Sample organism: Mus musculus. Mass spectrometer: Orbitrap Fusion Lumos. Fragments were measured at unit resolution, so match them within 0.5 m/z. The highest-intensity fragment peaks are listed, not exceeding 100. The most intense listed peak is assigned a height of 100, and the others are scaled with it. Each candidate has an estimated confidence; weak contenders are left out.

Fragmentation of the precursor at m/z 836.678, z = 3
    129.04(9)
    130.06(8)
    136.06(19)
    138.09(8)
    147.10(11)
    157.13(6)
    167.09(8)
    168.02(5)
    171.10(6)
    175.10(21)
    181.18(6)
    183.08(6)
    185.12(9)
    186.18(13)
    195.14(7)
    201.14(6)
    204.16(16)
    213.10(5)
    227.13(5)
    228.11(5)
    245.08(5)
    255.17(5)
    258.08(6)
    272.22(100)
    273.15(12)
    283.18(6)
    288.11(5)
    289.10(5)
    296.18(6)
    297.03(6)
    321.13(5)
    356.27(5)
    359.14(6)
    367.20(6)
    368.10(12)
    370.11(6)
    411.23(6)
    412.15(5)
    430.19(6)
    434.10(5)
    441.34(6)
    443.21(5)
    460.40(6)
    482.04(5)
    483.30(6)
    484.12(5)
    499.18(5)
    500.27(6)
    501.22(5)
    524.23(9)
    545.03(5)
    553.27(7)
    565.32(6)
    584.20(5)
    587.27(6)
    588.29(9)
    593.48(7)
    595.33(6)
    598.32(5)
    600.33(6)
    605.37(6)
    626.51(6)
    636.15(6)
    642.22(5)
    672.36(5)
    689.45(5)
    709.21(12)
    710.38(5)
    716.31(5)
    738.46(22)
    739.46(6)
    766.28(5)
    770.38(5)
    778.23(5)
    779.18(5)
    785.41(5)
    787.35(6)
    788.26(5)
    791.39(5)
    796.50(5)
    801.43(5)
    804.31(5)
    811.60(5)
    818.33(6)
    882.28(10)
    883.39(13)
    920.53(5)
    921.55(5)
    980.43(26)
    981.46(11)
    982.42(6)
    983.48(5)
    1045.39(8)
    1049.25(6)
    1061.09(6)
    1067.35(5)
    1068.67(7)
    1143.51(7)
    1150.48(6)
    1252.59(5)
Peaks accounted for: 175.10 -> y1 +R; 272.22 -> y2 +P; 524.23 -> y4 +HD; 770.38 -> y6 +MD; 883.39 -> y7 +I; 980.43 -> y8 +P; 1252.59 -> y11 +NAS; 738.46 -> y20^3+; 778.23 -> b7; 255.17 -> y2-17; 882.28 -> b9-98; 1045.39 -> b10-98; 672.36 -> b13-98^2+; 136.06 -> immonium Y; 981.46 -> y8 isotope
Candidate sequences:
- S(ph)QNSHGSSDYINASPIMDHDPR (moderate)
- SQNS(ph)HGSSDYINASPIMDHDPR (very low)
From protein: Receptor-type tyrosine-protein phosphatase N2 (Ptprn2, P80560)
Location: 777-798